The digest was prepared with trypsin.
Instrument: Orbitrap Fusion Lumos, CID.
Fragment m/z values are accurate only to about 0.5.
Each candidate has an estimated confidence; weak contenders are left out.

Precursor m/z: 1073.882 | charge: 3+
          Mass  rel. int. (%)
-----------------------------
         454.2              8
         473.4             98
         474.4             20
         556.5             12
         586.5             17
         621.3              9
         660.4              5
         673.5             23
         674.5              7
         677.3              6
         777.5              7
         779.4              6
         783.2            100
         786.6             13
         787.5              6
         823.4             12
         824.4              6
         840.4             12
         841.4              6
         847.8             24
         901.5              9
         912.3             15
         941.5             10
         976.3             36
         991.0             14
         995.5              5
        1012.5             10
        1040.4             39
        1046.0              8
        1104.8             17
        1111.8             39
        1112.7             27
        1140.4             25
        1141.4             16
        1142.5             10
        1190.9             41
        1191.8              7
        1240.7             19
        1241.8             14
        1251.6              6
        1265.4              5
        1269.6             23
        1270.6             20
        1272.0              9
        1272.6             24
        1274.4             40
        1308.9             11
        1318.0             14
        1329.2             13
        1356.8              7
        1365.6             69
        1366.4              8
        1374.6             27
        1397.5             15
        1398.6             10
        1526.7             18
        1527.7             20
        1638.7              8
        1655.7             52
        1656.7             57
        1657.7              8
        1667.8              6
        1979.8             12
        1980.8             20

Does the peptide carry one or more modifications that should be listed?
Yes, modified as follows: a TMT 6/10/11-plex tag on K27.

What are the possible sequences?
NTQGYLYTAEGAQEEPQVEPLDLSLPK(tmt)
Est. probability: 99%

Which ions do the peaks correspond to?
mz,ion
473.4,y2+
474.4,y2+ isotope
556.5,y8++
586.5,y3+
660.4,b6-NH3+
673.5,y4+
674.5,y4+ isotope
677.3,b6+
783.2,y12++
786.6,y5+
787.5,y5+ isotope
823.4,b7-NH3+
824.4,b7-NH3+ isotope
840.4,b7+
841.4,b7+ isotope
847.8,y13++
901.5,y6+
912.3,y14++
941.5,b8+
976.3,y15++
995.5,b9-NH3+
1012.5,b9+
1040.4,y17++
1046.0,b19-H2O++
1104.8,y18++
1111.8,y8+
1112.7,y8+ isotope
1140.4,y19++
1190.9,y20++
1240.7,y9+
1241.8,y9+ isotope
1251.6,b12-H2O+
1265.4,b23-H2O++
1269.6,b12+
1270.6,b12+ isotope
1272.6,y21++
1274.4,b23++
1308.9,b24-H2O++
1318.0,b24++
1365.6,b25-H2O++
1374.6,b25++
1397.5,b13+
1398.6,b13+ isotope
1526.7,b14+
1527.7,b14+ isotope
1638.7,b15-NH3+
1655.7,b15+
1656.7,b15+ isotope
1979.8,b18+

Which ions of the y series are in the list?
y2, y3, y4, y5, y6, y8, y9, y12, y13, y14, y15, y17, y18, y19, y20 and y21.

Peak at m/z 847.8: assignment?
The signal at m/z 847.8 is annotated y13++: the last 13 residues (EPQVEPLDLSLPK), charge 2+.